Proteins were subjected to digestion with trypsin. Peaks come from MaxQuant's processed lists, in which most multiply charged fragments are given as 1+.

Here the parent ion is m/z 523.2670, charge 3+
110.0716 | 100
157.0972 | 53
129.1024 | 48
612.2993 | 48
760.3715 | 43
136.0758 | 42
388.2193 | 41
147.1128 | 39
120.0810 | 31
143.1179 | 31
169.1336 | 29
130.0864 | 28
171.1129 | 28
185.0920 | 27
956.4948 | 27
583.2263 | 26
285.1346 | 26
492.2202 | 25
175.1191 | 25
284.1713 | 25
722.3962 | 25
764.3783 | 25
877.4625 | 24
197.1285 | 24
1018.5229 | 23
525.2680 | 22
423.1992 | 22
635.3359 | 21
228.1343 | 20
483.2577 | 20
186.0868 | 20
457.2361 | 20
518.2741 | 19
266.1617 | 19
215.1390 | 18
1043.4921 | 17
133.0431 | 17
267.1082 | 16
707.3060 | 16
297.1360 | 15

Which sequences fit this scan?
1. SPLNAEPVNQSFHK: firm

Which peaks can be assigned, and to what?
110.0716  imm H
120.0810  imm F
129.1024  y1-H2O
130.0864  y1-NH3
147.1128  y1
157.0972  a2
169.1336  int. PV-CO
185.0920  b2
186.0868  int. NA
197.1285  int. PV
228.1343  int. LN
266.1617  y2-H2O
284.1713  y2
285.1346  int. FH
483.2577  b5
518.2741  y4
525.2680  int. PLNAE
612.2993  b6
760.3715  y6
956.4948  y8

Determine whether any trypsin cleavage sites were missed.
No, none.

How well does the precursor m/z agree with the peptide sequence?
That is an error of +0.1 ppm, since the calculated m/z is 523.2670.

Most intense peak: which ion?
The signal at m/z 110.0716 corresponds to imm H, namely the immonium ion of histidine.

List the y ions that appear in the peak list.
y1, y2, y4, y6 and y8.